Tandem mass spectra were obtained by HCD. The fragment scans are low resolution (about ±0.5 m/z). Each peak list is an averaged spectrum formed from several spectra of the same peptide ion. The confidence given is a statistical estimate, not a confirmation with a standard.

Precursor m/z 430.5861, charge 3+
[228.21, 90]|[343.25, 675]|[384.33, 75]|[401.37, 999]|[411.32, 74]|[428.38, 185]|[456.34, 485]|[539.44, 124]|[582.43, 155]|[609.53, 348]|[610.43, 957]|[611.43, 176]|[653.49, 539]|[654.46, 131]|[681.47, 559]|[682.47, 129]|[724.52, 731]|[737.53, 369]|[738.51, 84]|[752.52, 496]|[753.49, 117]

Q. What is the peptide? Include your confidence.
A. ARDIPGAAHLLR [near certain, 99%]

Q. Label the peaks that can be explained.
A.
401.37  y3
610.43  b6
343.25  b3
681.47  b7
752.52  b8
456.34  b4
737.53  y7
609.53  y5
428.38  a4
611.43  b6 iso1
582.43  a6
682.47  b7 iso1
753.49  b8 iso1
228.21  b2
738.51  y7 iso1
384.33  y3-NH3

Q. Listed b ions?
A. b2, b3, b4, b6, b7 and b8.

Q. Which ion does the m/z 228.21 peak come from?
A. Assignment for m/z 228.21: b2, i.e. the first 2 residues (AR), charge 1+.

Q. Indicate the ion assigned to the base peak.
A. The peak at m/z 401.37 is y3: the last 3 residues (LLR), charge 1+.